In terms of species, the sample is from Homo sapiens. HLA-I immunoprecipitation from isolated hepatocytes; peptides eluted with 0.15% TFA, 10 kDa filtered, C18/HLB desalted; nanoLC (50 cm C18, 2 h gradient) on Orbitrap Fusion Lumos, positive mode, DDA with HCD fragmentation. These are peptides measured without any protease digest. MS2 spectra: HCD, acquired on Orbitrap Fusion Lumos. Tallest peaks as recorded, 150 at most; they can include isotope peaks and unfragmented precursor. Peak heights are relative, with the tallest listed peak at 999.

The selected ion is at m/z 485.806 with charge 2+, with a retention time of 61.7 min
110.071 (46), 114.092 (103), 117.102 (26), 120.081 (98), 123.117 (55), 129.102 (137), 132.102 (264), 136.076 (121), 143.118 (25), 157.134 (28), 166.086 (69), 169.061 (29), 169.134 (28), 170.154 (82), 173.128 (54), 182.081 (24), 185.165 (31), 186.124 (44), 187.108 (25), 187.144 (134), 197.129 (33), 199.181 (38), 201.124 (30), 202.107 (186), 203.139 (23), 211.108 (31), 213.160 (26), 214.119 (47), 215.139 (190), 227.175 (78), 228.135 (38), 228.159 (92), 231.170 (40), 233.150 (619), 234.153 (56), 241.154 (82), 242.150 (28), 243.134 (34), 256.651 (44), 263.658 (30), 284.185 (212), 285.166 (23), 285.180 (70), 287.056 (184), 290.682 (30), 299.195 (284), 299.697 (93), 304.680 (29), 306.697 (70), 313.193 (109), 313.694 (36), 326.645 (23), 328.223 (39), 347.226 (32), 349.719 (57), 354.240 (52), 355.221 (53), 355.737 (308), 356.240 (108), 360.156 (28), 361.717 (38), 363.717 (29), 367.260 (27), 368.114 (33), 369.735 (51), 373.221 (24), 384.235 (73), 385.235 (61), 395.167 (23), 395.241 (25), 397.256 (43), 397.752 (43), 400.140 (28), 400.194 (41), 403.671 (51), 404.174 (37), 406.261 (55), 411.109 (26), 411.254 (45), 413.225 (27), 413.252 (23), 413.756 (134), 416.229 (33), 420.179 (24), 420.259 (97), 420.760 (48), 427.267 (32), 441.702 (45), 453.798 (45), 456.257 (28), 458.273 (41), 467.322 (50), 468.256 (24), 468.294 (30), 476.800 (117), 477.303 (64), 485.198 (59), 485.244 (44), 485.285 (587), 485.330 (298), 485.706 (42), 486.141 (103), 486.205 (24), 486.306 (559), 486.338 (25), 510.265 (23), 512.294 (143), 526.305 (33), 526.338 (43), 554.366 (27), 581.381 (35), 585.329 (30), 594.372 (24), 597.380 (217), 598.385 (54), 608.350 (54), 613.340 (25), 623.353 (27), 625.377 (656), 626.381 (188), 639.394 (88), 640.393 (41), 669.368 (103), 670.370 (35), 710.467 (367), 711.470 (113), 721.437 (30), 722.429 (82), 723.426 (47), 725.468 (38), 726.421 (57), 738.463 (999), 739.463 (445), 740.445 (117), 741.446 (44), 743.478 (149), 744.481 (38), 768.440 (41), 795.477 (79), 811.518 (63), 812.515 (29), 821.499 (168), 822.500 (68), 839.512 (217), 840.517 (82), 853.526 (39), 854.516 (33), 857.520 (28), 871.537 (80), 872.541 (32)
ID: VQRQLLTL
Match probability: 99%
Formula: C43H79N13O12 | Calculated monoisotopic mass: 969.5971 Da | Protein match: Ezrin (EZR, P15311) | Location: 527-534 | Measured neutral mass: 969.597 Da | Stretches of unproven order: none
Annotated peaks:
114.09 y1-18
132.10 y1
199.18 internal LL-28
211.11 b2-17
215.14 y2-18
227.18 internal LL
228.14 b2
233.15 y2
234.15 y2 iso1
242.15 internal QL
256.65 b4(2+)
285.17 internal QR
304.68 b5-17(2+)
313.19 b5(2+)
313.69 b5(2+) iso1
328.22 y3-18
369.74 b6(2+)
384.24 b3
411.25 b7-18(2+)
413.23 internal QRQ
420.26 b7(2+)
420.76 b7(2+) iso1
427.27 y7-18(2+)
476.80 prec-18(2+)
477.30 prec-18(2+) iso1
512.29 b4
597.38 a5
598.39 a5 iso1
608.35 b5-17
625.38 b5
626.38 b5 iso1
710.47 a6
711.47 a6 iso1
721.44 b6-17
725.47 y6-18
738.46 b6
739.46 b6 iso1
743.48 y6
744.48 y6 iso1
811.52 a7
812.52 a7 iso1
821.50 b7-18
822.50 b7-18 iso1
839.51 b7
840.52 b7 iso1
853.53 y7-18
854.52 y7-17
871.54 y7
872.54 y7 iso1